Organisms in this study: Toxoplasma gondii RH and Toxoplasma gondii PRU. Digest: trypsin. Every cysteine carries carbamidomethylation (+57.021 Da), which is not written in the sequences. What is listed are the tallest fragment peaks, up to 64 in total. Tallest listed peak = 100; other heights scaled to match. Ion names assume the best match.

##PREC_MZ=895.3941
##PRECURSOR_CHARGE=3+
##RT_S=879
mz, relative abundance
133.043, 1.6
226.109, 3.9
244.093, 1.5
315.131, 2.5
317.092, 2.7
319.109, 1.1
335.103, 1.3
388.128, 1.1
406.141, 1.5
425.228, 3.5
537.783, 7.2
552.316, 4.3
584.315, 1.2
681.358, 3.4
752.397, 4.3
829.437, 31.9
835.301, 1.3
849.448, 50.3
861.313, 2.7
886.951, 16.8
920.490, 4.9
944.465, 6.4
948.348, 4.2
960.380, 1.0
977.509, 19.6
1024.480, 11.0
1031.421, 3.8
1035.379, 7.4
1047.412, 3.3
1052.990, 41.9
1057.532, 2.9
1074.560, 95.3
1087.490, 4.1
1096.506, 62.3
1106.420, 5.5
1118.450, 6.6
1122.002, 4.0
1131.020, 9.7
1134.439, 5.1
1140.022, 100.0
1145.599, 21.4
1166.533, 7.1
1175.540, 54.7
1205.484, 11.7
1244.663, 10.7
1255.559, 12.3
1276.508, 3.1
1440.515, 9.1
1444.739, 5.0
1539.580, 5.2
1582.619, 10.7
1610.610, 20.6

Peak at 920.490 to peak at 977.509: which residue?
Here the gap is 57.019, a match for glycine (G) with its residue mass of 57.021.

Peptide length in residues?
The peptide is 26 residues long.

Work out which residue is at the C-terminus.
R (arginine).

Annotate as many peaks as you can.
552.316,y4+
681.358,y5+ +E
752.397,y6+ +A
849.448,y7+ +P
425.228,y7++
920.490,y8+ +A
977.509,y9+ +G
1074.560,y10+ +P
537.783,y10++
1145.599,y11+ +A
1244.663,y12+ +V
1444.739,y14+ +AE
829.437,y16++ +GR
886.951,y17++ +D
944.465,y18++ +D
1024.480,y19++ +C
1052.990,y20++ +G
1096.506,y21++ +S
1140.022,y22++ +S
1175.540,y23++ +A
1255.559,y24++ +C
335.103,b3+ +SSC
406.141,b4+ +A
1440.515,b14+
1539.580,b15+ +V
1610.610,b16+ +A
1057.532,y10-NH3+
1131.020,y22-H2O++
1166.533,y23-H2O++
317.092,b3-H2O+
388.128,b4-H2O+
1582.619,a16+
319.109,int. SCA
133.043,C(cam) immonium

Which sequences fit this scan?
{"SSCASSGCDDGRAEVAPGAPAETIYR": 0.99}

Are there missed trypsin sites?
Cleavage was missed after R12, for a total of 1.

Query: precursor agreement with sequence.
By calculation the m/z is 895.3940, which means an error of +0.1 ppm.

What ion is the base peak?
The m/z 1140.022 peak is y22++, meaning the last 22 residues (SSGCDDGRAEVAPGAPAETIYR), charge 2+.

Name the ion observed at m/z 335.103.
The peak at m/z 335.103 is the ion b3+, which here means the first 3 residues (SSC), charge 1+.